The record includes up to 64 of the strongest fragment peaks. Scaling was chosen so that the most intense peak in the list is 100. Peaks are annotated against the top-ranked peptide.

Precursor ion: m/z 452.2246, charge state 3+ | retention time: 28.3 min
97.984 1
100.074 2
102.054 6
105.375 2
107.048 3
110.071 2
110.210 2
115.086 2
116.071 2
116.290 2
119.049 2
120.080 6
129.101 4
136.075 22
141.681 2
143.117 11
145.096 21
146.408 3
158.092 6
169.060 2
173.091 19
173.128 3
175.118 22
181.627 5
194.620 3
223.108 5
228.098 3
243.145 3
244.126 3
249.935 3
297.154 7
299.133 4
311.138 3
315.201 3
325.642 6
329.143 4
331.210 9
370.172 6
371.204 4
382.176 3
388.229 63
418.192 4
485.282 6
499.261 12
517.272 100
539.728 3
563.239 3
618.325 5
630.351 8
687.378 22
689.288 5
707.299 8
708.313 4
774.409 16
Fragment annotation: 175.118: y1+ +R | 331.210: y3+ +GV | 388.229: y4+ +G | 194.620: y4++ | 517.272: y5+ +E | 630.351: y6+ +I | 687.378: y7+ +G | 774.409: y8+ +S | 173.091: b2+ +TA | 244.126: b3+ +A | 418.192: b5+ +SS | 158.092: y1-NH3+ | 371.204: y4-NH3+ | 499.261: y5-H2O+ | 563.239: b6-H2O+ | 707.299: b8-H2O+ | 145.096: a2+ | 102.054: imm(E) | 136.075: imm(Y)
Top hit: TAASSYSGIEGGVR
Conf.: 0.99
Modified residues: none | Monoisotopic mass: 1353.6525 Da | Precursor mass error: -0.4 ppm | Share of listed intensity explained: 73% | Bond coverage: 10 of 13 | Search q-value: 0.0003

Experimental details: The specimen is from Arabidopsis thaliana. Recorded for this sample: material: seedlings; time: 1 week old; genotype: gyf-1 complemented with pGYF1-GYF1-GFP; treatment: GFP-Trap pull-down; extract: GFP-Trap immunoprecipitate, on-bead digest. enzyme=trypsin. Acquisition details: instrument Orbitrap Eclipse, fragmentation HCD.